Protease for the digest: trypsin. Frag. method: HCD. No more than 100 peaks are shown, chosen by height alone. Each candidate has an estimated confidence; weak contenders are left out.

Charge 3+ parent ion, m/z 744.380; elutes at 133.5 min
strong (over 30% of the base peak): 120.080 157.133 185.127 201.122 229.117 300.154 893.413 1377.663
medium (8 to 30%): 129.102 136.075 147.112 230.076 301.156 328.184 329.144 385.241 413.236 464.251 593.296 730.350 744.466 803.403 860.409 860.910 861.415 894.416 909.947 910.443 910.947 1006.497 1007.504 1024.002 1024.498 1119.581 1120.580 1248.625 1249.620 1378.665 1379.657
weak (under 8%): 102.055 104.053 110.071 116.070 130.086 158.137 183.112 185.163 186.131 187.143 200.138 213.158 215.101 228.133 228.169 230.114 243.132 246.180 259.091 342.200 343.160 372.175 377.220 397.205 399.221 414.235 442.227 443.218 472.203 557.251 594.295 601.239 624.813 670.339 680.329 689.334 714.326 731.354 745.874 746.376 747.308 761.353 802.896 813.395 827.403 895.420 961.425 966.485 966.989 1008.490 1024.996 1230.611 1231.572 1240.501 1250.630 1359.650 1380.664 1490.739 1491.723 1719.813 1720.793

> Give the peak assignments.
immonium E 102.055, immonium M 104.053, immonium H 110.071, y1-H2O 129.102, y1-NH3 130.086, immonium Y 136.075, y1 147.112, a2 157.133, a2 13C 158.137, b2 185.127, internal-IV-CO 185.163, b2 13C 186.131, internal-NI-CO 200.138, internal-LD-CO 201.122, internal-IV 213.158, internal-VD 215.101, internal-NI 228.133, y2-H2O 228.169, internal-LD 229.117, internal-DN 230.076, internal-IE 243.132, y2 246.180, internal-EE 259.091, b3 300.154, b3 13C 301.156, internal-DIV 328.184, internal-VDN 329.144, internal-LDI 342.200, internal-DNI 343.160, internal-IEE 372.175, y3 377.220, a4 385.241, b4 413.236, internal-IVDN 442.227, y4 464.251, internal-DNIE 472.203, y5 593.296, y5 13C 594.295, y10++ 624.813, y11-H2O++ 680.329, y11++ 689.334, y6 730.350, y6 13C 731.354, y13++ 802.896, y13++ 13C 803.403, y14++ 860.409, y14++ 13C 860.910, y14++ 13C2 861.415, y7 893.413, y7 13C 894.416, y7 13C2 895.420, y15++ 909.947, y15++ 13C 910.443, y15++ 13C2 910.947, y16++ 966.485, y16++ 13C 966.989, y8 1006.497, y8 13C 1007.504, y17++ 1024.002, y17++ 13C 1024.498, y17++ 13C2 1024.996, y9 1119.581, y9 13C 1120.580, y10-H2O 1230.611, y10 1248.625, y10 13C 1249.620, y10 13C2 1250.630, y11-H2O 1359.650, y11 1377.663, y11 13C 1378.665, y11 13C2 1379.657, y11 13C3 1380.664, y12 1490.739, y14 1719.813

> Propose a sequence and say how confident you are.
ALDIVDNIEELIYHESMVK
Estimated confidence: 0.99

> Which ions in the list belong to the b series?
b2, b3 and b4.

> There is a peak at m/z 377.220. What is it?
m/z 377.220 is y3: the last 3 residues (MVK), charge 1+.